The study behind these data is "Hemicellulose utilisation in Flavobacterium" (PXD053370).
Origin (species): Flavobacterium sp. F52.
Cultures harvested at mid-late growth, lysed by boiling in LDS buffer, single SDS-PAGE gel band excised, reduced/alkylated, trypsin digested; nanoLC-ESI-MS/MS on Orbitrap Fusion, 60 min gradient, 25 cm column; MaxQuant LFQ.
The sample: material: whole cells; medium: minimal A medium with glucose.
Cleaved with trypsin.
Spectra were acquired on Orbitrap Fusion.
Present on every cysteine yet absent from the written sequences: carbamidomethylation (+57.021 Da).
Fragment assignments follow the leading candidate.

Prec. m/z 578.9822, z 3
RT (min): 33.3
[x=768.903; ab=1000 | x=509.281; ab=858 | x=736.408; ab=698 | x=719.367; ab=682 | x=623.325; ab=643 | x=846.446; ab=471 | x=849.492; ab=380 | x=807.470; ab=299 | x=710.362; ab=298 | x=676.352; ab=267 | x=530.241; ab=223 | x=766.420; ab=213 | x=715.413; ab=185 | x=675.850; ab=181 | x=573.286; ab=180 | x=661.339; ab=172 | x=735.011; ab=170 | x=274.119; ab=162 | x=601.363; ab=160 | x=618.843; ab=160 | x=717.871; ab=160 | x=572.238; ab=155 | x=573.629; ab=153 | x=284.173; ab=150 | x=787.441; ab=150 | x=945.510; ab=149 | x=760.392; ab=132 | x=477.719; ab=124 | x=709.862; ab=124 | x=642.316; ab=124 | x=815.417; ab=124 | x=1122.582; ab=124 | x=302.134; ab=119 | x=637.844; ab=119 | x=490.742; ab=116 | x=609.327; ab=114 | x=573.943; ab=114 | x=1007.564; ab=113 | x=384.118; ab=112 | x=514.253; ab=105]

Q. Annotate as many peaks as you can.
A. y2 = 284.173, internal VSD = 302.134, y4 = 509.281, y11-H2O++ = 609.327, y5 = 623.325, y12++ = 675.850, y12++ isotope = 676.352, b7-H2O = 710.362, y13++ = 719.367, y6 = 736.408, y14-NH3++ = 760.392, y14++ = 768.903, y7 = 849.492, y9 = 1007.564, y10 = 1122.582

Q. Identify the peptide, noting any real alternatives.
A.
* VVVSDLDGTLLNPQHK [99%]

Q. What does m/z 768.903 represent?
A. What appears at m/z 768.903 is y14++, namely the last 14 residues (VSDLDGTLLNPQHK), charge 2+.

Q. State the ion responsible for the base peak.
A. The signal at m/z 768.903 is annotated y14++: the last 14 residues (VSDLDGTLLNPQHK), charge 2+.

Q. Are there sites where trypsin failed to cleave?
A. Missed sites: 0.